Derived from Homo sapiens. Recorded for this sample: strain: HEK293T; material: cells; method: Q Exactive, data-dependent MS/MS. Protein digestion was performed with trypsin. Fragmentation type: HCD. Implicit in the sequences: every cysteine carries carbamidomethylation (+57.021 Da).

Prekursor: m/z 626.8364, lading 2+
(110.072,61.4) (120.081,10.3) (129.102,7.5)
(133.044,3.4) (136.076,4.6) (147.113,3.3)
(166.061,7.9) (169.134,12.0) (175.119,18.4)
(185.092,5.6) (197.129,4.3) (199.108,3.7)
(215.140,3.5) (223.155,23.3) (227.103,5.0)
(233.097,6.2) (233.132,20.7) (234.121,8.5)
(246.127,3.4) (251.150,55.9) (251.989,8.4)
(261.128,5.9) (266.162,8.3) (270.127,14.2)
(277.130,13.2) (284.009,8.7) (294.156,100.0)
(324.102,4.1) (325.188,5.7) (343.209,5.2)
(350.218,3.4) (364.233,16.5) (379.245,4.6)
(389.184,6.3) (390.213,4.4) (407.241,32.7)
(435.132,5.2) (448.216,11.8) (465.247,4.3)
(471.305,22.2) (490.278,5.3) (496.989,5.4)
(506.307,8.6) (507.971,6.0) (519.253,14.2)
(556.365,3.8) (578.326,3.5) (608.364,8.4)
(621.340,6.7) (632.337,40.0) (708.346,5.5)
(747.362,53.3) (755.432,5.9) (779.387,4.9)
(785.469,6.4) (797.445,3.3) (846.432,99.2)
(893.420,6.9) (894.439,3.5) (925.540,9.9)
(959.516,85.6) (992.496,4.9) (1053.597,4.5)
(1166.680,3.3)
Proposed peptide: (carb)-LHLVDLAGSER
Estimated confidence: moderate
Also possible: (carb)-IHLVDLAGSER (very low)
Measured neutral mass: 1251.658 Da
Ions assigned, assuming the first:
(110.072,61.4)(H immonium) (120.081,10.3)(unknown) (129.102,7.5)(a1)
(133.044,3.4)(unknown) (136.076,4.6)(unknown) (147.113,3.3)(unknown)
(166.061,7.9)(unknown) (169.134,12.0)(unknown) (175.119,18.4)(y1)
(185.092,5.6)(unknown) (197.129,4.3)(unknown) (199.108,3.7)(unknown)
(215.140,3.5)(unknown) (223.155,23.3)(internal-HL-CO) (227.103,5.0)(unknown)
(233.097,6.2)(unknown) (233.132,20.7)(unknown) (234.121,8.5)(unknown)
(246.127,3.4)(unknown) (251.150,55.9)(internal-HL) (251.989,8.4)(unknown)
(261.128,5.9)(unknown) (266.162,8.3)(a2) (270.127,14.2)(unknown)
(277.130,13.2)(unknown) (284.009,8.7)(unknown) (294.156,100.0)(b2)
(324.102,4.1)(unknown) (325.188,5.7)(unknown) (343.209,5.2)(unknown)
(350.218,3.4)(internal-HLV) (364.233,16.5)(unknown) (379.245,4.6)(a3)
(389.184,6.3)(unknown) (390.213,4.4)(unknown) (407.241,32.7)(b3)
(435.132,5.2)(unknown) (448.216,11.8)(y4) (465.247,4.3)(internal-HLVD)
(471.305,22.2)(unknown) (490.278,5.3)(unknown) (496.989,5.4)(unknown)
(506.307,8.6)(b4) (507.971,6.0)(unknown) (519.253,14.2)(y5)
(556.365,3.8)(unknown) (578.326,3.5)(unknown) (608.364,8.4)(unknown)
(621.340,6.7)(b5) (632.337,40.0)(y6) (708.346,5.5)(unknown)
(747.362,53.3)(y7) (755.432,5.9)(unknown) (779.387,4.9)(unknown)
(785.469,6.4)(unknown) (797.445,3.3)(unknown) (846.432,99.2)(y8)
(893.420,6.9)(unknown) (894.439,3.5)(unknown) (925.540,9.9)(unknown)
(959.516,85.6)(y9) (992.496,4.9)(unknown) (1053.597,4.5)(unknown)
(1166.680,3.3)(unknown)